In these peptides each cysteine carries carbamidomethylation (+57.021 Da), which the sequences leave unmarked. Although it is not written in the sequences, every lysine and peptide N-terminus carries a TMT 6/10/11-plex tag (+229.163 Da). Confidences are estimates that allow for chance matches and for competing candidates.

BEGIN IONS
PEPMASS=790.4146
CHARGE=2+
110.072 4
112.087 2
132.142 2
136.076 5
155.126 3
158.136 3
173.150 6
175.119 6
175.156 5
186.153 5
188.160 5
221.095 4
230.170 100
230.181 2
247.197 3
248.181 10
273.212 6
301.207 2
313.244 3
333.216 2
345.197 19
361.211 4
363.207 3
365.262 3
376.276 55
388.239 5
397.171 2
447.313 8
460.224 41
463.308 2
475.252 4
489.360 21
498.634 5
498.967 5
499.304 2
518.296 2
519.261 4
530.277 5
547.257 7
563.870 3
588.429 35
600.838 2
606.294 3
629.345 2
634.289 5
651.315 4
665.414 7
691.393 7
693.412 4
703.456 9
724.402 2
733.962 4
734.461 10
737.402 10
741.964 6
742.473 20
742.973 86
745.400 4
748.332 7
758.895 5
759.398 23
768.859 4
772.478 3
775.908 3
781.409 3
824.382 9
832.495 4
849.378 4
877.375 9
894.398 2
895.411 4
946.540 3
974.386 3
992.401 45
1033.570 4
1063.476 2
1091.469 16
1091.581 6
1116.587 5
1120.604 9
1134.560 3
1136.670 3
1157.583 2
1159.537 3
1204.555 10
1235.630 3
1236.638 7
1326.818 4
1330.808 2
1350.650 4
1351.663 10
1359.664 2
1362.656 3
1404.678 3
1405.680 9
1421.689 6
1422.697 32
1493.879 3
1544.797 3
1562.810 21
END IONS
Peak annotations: y1 376.276; y2 489.360; y3 588.429; y4 703.456; y5 832.495; y6 946.540; y7 1033.570; y8 1120.604; y9 1235.630; b1 345.197; b2 460.224; b3 547.257; b4 634.289; b5 748.332; b6 877.375; b7 992.401; b8 1091.469; b9 1204.555; b7-H2O 974.386; a3 519.261; a4 606.294; a6 849.378; a8 1063.476; precursor-H2O^2+ 781.409; cleaved tag 230.170
Proposed sequence: DDSSNEDVLK (confidence 0.99)
Elemental formula: C60[13C]8H112N14[15N]2O26 | Precursor error: +0.2 ppm | Explained intensity: 47% | Backbone bonds with an ion: 9 of 9 | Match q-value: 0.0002 | Precursor neutral mass: 1578.815 Da | Residues whose order the peaks leave open: none

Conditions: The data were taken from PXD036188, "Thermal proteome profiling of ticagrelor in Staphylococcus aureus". Sample from Staphylococcus aureus. The sample: tmt mix: ticagrelor doses and temperatures (2D thermal proteome profiling). Proteolysis was carried out with trypsin. Spectrometer: Q Exactive.